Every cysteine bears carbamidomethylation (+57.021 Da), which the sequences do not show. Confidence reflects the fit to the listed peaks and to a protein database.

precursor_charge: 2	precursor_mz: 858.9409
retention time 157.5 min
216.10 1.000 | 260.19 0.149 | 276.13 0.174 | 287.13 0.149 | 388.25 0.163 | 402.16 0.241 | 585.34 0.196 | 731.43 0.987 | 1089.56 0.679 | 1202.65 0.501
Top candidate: SQADLLDQDPVFQLK
Reliability: 0.99
Mods: none; Chemical formula: C76H121N19O26; Calculated mass: 1715.8730 Da; Explained intensity: 100%; Bonds covered: 8 of 14; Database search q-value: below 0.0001; Source protein: Probable septum site-determining protein MinC (minC, Q9HYZ7); Protein positions: 2-16; Species: Pseudomonas aeruginosa; Measured neutral mass: 1715.867 Da; Order taken from the database: S1-Q2, D7-D9, P10-F12, L14-K15
Fragment matches: 260.19 = y2; 388.25 = y3; 731.43 = y6; 1089.56 = y9; 1202.65 = y10; 216.10 = b2; 287.13 = b3; 402.16 = b4; 276.13 = FQ internal; 585.34 = PVFQL internal

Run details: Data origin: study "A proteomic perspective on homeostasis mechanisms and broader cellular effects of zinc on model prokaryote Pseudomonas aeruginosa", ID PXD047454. The sample was taken from Pseudomonas aeruginosa PAO1. The proteins underwent trypsin digestion. The spectra were recorded on Q Exactive.